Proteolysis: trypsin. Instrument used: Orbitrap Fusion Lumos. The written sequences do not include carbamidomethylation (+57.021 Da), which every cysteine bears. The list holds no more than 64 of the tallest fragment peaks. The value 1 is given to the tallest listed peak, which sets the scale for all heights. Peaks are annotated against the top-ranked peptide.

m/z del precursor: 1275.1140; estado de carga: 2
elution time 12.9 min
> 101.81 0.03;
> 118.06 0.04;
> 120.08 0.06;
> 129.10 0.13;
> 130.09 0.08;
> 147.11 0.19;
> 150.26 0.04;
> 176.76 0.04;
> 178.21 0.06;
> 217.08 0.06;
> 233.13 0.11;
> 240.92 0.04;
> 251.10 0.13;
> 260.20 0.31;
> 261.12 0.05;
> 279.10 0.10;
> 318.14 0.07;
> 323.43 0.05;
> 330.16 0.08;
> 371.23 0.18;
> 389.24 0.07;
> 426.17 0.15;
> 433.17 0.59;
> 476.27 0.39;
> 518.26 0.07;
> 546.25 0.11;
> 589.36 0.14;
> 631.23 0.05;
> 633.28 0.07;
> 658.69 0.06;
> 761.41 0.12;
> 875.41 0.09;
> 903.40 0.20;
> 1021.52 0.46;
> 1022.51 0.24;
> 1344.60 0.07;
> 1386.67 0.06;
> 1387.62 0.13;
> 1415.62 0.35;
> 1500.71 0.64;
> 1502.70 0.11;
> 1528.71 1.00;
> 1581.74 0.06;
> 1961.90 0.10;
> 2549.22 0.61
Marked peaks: 147.11 y_1+ | 260.20 y_2+ | 389.24 y_3+ | 476.27 y_4+ | 589.36 y_5+ | 761.41 y_7+ | 1021.52 y_9+ | 279.10 b_2+ | 426.17 b_3+ | 903.40 b_7+ | 1344.60 b_11+ | 1415.62 b_12+ | 1528.71 b_13+ | 129.10 y_1-H2O+ | 130.09 y_1-NH3+ | 371.23 y_3-H2O+ | 251.10 a_2+ | 875.41 a_7+ | 1387.62 a_12+ | 1500.71 a_13+ | 2549.22 prec+ | 217.08 int. ES | 233.13 int. PY-CO | 261.12 int. PY | 318.14 int. PYG | 433.17 int. PYGD | 546.25 int. PYGDI | 633.28 int. PYGDIS | 120.08 immonium F
Hits: {"DYFYASRPESQALPYGDISELK": "99%"}
Modifications: none
Elemental formula: C116H169N27O38
Calculated monoisotopic mass: 2548.2122 Da
Error: +0.5 ppm
Explained intensity: 85%
Cleavages seen: 12 of 21
Order not fixed by the main ion series: D1-Y2, Y4-R7, P8-Q11, P14-Y15, G16-D17